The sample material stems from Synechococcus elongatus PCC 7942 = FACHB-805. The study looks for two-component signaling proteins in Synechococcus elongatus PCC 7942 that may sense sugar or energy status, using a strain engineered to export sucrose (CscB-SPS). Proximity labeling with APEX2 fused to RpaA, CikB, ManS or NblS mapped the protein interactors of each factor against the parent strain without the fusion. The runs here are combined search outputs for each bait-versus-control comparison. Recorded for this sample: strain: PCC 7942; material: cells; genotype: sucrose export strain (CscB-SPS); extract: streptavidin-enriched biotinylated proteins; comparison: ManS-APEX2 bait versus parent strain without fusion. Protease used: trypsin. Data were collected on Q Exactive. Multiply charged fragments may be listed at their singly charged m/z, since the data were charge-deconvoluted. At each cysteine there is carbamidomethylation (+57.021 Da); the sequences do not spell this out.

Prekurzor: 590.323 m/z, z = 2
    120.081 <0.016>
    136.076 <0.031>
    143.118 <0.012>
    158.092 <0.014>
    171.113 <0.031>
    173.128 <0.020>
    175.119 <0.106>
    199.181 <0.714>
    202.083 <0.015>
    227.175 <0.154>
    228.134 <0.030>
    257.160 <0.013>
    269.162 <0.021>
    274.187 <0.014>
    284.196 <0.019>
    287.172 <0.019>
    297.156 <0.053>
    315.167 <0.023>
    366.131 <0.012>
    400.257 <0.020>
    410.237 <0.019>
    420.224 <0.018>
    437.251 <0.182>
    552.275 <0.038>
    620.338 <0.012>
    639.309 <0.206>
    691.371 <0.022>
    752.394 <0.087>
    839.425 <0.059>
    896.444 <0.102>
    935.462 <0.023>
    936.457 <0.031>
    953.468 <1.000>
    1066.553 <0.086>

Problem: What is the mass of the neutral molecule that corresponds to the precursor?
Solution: 1178.631 Da, the result of (m/z minus 1.00728) times 2.

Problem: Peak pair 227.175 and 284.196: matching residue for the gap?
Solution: The spacing of 57.021 matches glycine (G), whose residue mass is 57.021.

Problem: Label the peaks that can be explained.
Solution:
- y1 +R, 175.119
- y2 +V, 274.187
- y3 +Y, 437.251
- y4 +D, 552.275
- y5 +S, 639.309
- y6 +I, 752.394
- y7 +S, 839.425
- y8 +G, 896.444
- y9 +G, 953.468
- y10 +L, 1066.553
- b2 +LL, 227.175
- b3 +G, 284.196
- y1-NH3, 158.092
- y2-NH3, 257.160
- y9-H2O, 935.462
- b5-H2O, 410.237
- a2, 199.181
- int. LG-CO, 143.118
- int. LG, 171.113
- int. GGS, 202.083
- int. LGG, 228.134
- int. LGGS, 315.167
- int. SDY, 366.131
- imm Y, 136.076

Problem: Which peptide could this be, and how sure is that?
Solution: LLGGSISDYVR
Confidence: 0.99

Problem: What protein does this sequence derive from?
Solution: UspA domain-containing protein (Synpcc7942_0700, Q31QD7), residues 282 to 292 (other genes whose proteins hold it: 1).

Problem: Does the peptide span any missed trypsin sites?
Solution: Count: 0.

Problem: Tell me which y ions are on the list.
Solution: y1, y2, y3, y4, y5, y6, y7, y8, y9 and y10.